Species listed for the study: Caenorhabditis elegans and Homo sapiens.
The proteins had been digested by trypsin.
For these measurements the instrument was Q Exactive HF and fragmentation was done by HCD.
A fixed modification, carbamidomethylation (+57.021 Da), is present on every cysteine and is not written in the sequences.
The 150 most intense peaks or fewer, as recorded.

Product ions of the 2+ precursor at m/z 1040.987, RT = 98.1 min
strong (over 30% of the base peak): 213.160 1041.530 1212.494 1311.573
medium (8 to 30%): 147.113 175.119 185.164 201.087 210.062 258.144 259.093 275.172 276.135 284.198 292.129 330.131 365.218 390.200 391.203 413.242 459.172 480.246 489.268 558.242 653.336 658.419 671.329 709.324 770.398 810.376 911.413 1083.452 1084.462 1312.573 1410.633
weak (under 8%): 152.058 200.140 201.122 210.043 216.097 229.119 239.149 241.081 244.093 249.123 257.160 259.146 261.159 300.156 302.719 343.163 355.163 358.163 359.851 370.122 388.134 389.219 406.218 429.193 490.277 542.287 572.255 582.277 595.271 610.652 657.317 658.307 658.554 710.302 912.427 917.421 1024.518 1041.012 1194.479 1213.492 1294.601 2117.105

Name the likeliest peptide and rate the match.
LVAEEEVVEGDTTNDDFAK
Probability: 99%

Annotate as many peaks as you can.
147.113: y1
185.164: a2
200.140: y2-H2O
201.087: internal-AE
201.122: y2-NH3
213.160: b2
216.097: internal-TN
229.119: internal-EV
241.081: internal-EE-H2O
259.093: internal-EE
284.198: b3
300.156: internal-VAE
330.131: internal-AEE
358.163: internal-EEV
365.218: y3
370.122: internal-EEE-H2O
388.134: internal-EEE
413.242: b4
459.172: internal-AEEE
480.246: y4
542.287: b5
595.271: y5
671.329: b6
709.324: y6
770.398: b7
810.376: y7
911.413: y8
1083.452: y10
1084.462: y10 iso1
1194.479: y11-H2O
1212.494: y11
1213.492: y11 iso1
1311.573: y12
1312.573: y12 iso1
1410.633: y13

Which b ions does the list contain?
b2, b3, b4, b5, b6 and b7.

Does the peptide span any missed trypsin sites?
Zero missed sites.